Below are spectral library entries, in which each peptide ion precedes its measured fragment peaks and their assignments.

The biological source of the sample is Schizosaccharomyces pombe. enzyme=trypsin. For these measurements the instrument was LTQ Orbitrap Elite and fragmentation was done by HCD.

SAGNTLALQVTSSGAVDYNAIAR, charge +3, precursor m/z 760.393
124.723[50]
128.863[54]
129.102[101]
130.481[49]
131.082[54] [a2]
131.996[58]
136.075[84] [immonium Y]
140.092[45]
159.076[86] [b2]
172.828[58]
175.118[129] [y1]
182.525[60]
184.242[56]
193.745[51]
194.471[54]
195.151[52]
200.554[62]
201.124[66] [int. VT]
216.097[140] [b3]
221.350[56]
234.441[54]
234.462[61]
236.755[55]
242.150[95] [int. LQ]
246.154[109] [y2]
250.014[51]
286.259[61]
293.050[57]
315.131[53]
319.817[54]
325.610[70]
359.240[65] [y3]
364.699[98]
411.457[59]
427.014[121]
430.276[114] [y4]
461.239[71] [y8(2+)]
497.264[66]
509.227[63]
519.786[62]
544.322[105] [y5]
563.300[110]
598.289[64] [b7-NH3]
615.307[154] [b7]
635.320[111]
646.076[71]
659.366[70]
662.368[69]
662.829[86] [y13(2+)]
707.376[301] [y6]
711.360[114] [b8-NH3]
725.698[60]
740.223[64]
743.344[59]
744.382[87]
749.363[85]
756.130[124]
777.389[71]
785.664[93]
793.757[64]
817.417[98]
822.410[999] [y7]
830.432[132]
839.425[121] [b9-NH3]
849.149[63]
856.441[152] [b9]
880.294[63]
881.420[56]
921.472[451] [y8]
928.213[58]
955.505[199] [b10]
960.957[142]
989.524[64]
992.525[274] [y9]
1049.524[443] [y10]
1117.337[73]
1136.554[162] [y11]
1223.578[177] [y12]
1255.198[73]
1324.618[225] [y13]
1792.327[71]
1819.593[94]
1985.626[119]
Confidence in the match: 99%

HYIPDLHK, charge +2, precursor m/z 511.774
126.278[19]
129.102[71] [y1-H2O]
130.086[49] [y1-NH3]
136.075[74] [immonium Y]
136.526[18]
138.066[77]
147.112[221] [y1]
156.076[48]
169.057[21]
169.532[21]
182.484[20]
193.097[54]
232.000[20]
234.122[23]
249.133[19]
249.159[49] [int. YI-CO]
251.150[168] [int. LH]
261.796[19]
266.161[105] [y2-H2O]
273.134[491] [a2]
274.052[21]
277.153[22] [int. YI]
284.171[242] [y2]
301.105[27]
301.129[999] [b2]
325.761[20]
326.169[24] [int. IPD]
341.182[19]
352.574[23]
371.406[22]
379.245[44] [y3-H2O]
387.221[21]
388.250[24]
396.204[259] [b3-H2O]
397.255[537] [y3]
406.733[30]
414.213[531] [b3]
422.251[23]
424.720[64]
438.721[252] [b7(2+)]
447.728[222]
458.749[74]
461.784[20]
463.231[81] [int. PDLH]
481.242[38]
488.765[50]
489.265[65]
499.756[32]
502.769[384] [precursor-H2O(2+)]
576.313[99]
591.320[76] [y5-H2O]
594.311[40]
608.309[58]
608.644[55]
608.977[30]
609.334[652] [y5]
626.293[451] [b5]
704.409[92] [y6-H2O]
711.377[61] [a6]
722.418[727] [y6]
739.376[494] [b6]
757.375[32]
776.413[30]
801.944[23]
815.017[23]
848.429[35]
867.456[56]
876.443[83] [b7]
885.481[584] [y7]
894.438[76]
945.411[23]
968.257[26]
Confidence in the match: 99%

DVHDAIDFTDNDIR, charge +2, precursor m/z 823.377
142.776[10]
143.952[10]
175.118[67] [y1]
176.863[10]
187.108[46] [a2]
200.102[11]
206.152[10]
215.102[12] [b2]
228.132[26]
235.238[11]
237.132[23] [int. VH]
253.093[88] [int. HD]
265.127[22]
288.173[11]
288.202[480] [y2]
324.127[32] [int. HDA]
334.150[55] [b3-H2O]
352.161[432] [b3]
369.185[12]
370.171[14]
395.202[16]
403.226[23] [y3]
423.194[10]
437.212[31] [int. HDAI]
451.190[23]
467.188[367] [b4]
508.684[15]
510.228[34] [a5]
517.273[116] [y4]
520.221[11]
524.082[10]
538.225[447] [b5]
552.245[28]
577.517[12]
619.833[10]
623.315[48] [a6]
632.293[47] [y5]
651.309[299] [b6]
659.860[29]
707.321[30] [y12-H2O(2+)]
707.821[42] [y12-NH3(2+)]
716.327[999] [y12(2+)]
724.880[11]
733.344[113] [y6]
735.321[11]
741.360[11]
743.575[11]
758.776[15]
765.864[203] [y13(2+)]
766.347[282]
767.340[61]
770.853[64]
780.923[32]
783.858[16]
790.364[21]
795.364[17]
799.380[51]
799.880[73]
801.365[18]
805.853[54]
806.838[16]
808.372[18]
813.892[13]
814.370[139] [precursor-H2O(2+)]
814.869[301] [precursor-NH3(2+)]
816.700[28]
817.058[23]
817.379[22]
837.456[26]
872.891[21]
880.415[248] [y7]
913.401[76] [b8]
919.084[11]
928.912[18]
951.503[19]
995.441[560] [y8]
1014.460[23] [b9]
1018.948[20]
1033.062[22]
1033.548[18]
1077.060[18]
1083.977[12]
1097.846[11]
1108.528[295] [y9]
1120.579[19]
1129.479[53] [b10]
1133.980[18]
1134.509[19]
1144.446[34]
1177.126[14]
1179.562[290] [y10]
1243.520[27] [b11]
1244.058[16]
1255.072[11]
1294.590[431] [y11]
1340.528[17] [b12-H2O]
1358.546[202] [b12]
1431.644[27] [y12]
1471.648[26]
1597.732[17]
Confidence in the match: 99%